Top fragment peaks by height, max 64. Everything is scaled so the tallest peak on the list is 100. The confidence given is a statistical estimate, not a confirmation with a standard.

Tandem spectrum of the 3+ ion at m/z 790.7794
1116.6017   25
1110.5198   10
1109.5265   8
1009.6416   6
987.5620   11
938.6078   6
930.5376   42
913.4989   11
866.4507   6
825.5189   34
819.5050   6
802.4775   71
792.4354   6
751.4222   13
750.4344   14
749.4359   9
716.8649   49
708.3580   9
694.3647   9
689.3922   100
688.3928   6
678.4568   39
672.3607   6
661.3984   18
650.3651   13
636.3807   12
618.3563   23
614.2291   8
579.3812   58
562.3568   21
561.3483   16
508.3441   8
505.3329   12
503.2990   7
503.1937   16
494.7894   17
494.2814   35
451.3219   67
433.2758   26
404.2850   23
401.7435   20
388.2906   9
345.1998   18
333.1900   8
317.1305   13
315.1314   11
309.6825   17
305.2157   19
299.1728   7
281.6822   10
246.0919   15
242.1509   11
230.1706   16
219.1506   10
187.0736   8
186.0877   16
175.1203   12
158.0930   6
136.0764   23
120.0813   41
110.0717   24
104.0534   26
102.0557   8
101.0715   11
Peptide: (tmtpro)-QQGALQGEMNALFVQK(tmtpro)
Confidence: 99%
Competing matches: none
Mods: a TMTpro tag on the N-terminus and a TMTpro tag on K16
Chemical formula: C92[13C]14H174N24[15N]4O30S
Calculated monoisotopic mass: 2369.3022 Da
Mass error: +6.0 ppm
Explained intensity: 61%
Backbone bonds with an ion: 13 of 15
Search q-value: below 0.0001
Interpreted peaks:
101.0715 → immonium Q
102.0557 → immonium E
104.0534 → immonium M
120.0813 → immonium F
158.0930 → int QG-CO
186.0877 → int QG
187.0736 → int GE
242.1509 → int LQ
246.0919 → int MN
281.6822 → y2-NH3++
299.1728 → int LQG
305.2157 → whole tag
315.1314 → int QGE
317.1305 → int MNA
433.2758 → b1
451.3219 → y1
562.3568 → y2-NH3
579.3812 → y2
618.3563 → b3
661.3984 → a4
672.3607 → b4-NH3
678.4568 → y3
689.3922 → b4
802.4775 → b5
825.5189 → y4
930.5376 → b6
938.6078 → y5
987.5620 → b7
1009.6416 → y6
1116.6017 → b8

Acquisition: Organism: Mus musculus. Recorded for this sample: material: medial prefrontal cortex. Proteolysis was carried out with trypsin. The mass spectrometer was Orbitrap Fusion Lumos.